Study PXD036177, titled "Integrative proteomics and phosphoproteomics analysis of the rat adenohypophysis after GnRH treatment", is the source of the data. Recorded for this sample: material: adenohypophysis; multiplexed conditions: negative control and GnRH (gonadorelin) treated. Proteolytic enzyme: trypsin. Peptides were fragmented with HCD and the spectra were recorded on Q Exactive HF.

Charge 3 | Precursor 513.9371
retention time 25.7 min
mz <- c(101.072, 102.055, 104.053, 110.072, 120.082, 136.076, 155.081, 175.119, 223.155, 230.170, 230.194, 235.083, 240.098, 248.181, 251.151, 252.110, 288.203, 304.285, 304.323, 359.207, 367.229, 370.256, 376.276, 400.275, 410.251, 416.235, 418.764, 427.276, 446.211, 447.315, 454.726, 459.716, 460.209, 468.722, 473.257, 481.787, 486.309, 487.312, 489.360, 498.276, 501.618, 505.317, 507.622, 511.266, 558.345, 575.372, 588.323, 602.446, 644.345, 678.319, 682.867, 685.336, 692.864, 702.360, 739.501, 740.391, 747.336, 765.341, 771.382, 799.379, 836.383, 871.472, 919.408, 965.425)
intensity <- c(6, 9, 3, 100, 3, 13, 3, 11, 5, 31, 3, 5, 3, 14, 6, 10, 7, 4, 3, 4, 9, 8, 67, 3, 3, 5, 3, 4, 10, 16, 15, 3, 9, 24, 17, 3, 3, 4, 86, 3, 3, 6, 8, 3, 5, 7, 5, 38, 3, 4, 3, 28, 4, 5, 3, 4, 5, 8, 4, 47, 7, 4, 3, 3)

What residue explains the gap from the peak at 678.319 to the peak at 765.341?
The spacing of 87.022 matches serine (S), whose residue mass is 87.032.

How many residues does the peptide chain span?
The peptide has 10 residues.

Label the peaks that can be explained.
y1 +K[+229.1629] at 376.276, y2 +A at 447.315, y3 +Q at 575.372, b4 at 678.319, b5 +S at 765.341, b6 +A at 836.383, b7 +E at 965.425, y3-NH3 at 558.345, b5-H2O at 747.336, Imm-Q at 101.072, Imm-E at 102.055, Imm-M at 104.053, whole tag at 230.170

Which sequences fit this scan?
#1 [+229.1629]-MEMGSAEQAK[+229.1629], firm, 99%

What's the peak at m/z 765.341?
The ion observed at m/z 765.341 is b5. It represents the first 5 residues (MEMGS), charge 1+.

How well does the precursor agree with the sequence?
Calculated m/z 513.9352 implies an error of +3.6 ppm.